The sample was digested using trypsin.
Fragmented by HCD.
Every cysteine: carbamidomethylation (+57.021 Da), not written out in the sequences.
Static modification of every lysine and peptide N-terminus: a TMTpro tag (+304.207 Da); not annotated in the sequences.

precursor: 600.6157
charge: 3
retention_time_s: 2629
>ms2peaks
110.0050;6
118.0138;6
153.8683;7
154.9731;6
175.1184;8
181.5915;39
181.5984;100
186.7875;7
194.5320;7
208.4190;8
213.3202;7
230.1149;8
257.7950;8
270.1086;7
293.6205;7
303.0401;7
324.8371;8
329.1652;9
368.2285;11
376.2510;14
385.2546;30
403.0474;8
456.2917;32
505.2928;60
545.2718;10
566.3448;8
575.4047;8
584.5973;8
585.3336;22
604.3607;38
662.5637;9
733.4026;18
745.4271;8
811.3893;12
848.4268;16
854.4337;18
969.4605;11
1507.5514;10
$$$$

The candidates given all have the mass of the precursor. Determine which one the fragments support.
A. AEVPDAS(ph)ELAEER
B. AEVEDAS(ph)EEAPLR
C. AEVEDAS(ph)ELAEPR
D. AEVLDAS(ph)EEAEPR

B, namely AEVEDAS(ph)EEAPLR.

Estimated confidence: 0.99
Labelled peaks: y1 = 175.1184 | y3-NH3 = 368.2285 | b1 = 376.2510 | y3 = 385.2546 | y4 = 456.2917 | b2 = 505.2928 | y5 = 585.3336 | b3 = 604.3607 | b4 = 733.4026 | b5 = 848.4268 | y8-H3PO4 = 854.4337 | y9-H3PO4 = 969.4605